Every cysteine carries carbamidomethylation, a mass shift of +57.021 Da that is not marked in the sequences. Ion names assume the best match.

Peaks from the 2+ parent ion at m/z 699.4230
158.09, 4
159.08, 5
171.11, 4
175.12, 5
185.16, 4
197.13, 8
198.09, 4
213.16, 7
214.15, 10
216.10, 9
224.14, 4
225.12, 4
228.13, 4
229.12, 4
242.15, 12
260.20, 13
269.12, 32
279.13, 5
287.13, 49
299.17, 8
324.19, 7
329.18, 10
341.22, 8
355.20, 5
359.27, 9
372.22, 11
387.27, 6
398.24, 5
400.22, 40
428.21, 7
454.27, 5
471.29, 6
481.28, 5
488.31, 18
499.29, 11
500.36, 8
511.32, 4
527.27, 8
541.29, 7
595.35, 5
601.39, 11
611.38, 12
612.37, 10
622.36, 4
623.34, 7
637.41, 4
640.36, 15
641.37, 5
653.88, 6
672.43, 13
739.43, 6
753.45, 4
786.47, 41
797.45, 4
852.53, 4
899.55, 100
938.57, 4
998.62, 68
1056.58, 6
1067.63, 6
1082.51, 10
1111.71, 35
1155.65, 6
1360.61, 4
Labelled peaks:
y2: 260.20
y3: 359.27
y4: 488.31
y5: 601.39
y6: 672.43
y7: 786.47
y8: 899.55
y9: 998.62
y10: 1111.71
b2: 159.08
b3: 287.13
b4: 400.22
b5: 499.29
b6: 612.37
b8: 797.45
y11-18(2+): 611.38
b3-18: 269.12
b5-18: 481.28
b6-17: 595.35
a4: 372.22
a5: 471.29
int(LV-28): 185.16
int(SQ-18): 198.09
int(LV): 213.16
int(QL-28): 214.15
int(SQ): 216.10
int(LN): 228.13
int(EV): 229.12
int(QL): 242.15
int(LNA): 299.17
int(SQL): 329.18
int(QLV): 341.22
int(VLNA): 398.24
Best match: ASQLVLNAIEVLK (0.99)
Mods: none | Molecular formula: C63H112N16O19 | Mass error: +1.8 ppm | Matched intensity: 76% | Backbone bonds with an ion: 10 of 12 | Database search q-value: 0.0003 | Observed mass: 1396.831 Da

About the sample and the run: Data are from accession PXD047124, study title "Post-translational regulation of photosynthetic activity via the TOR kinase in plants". Organism(s): Nicotiana benthamiana. Recorded for this sample: material: leaf. The digesting enzyme was trypsin. Fragmentation was carried out by HCD, with Q Exactive as the instrument.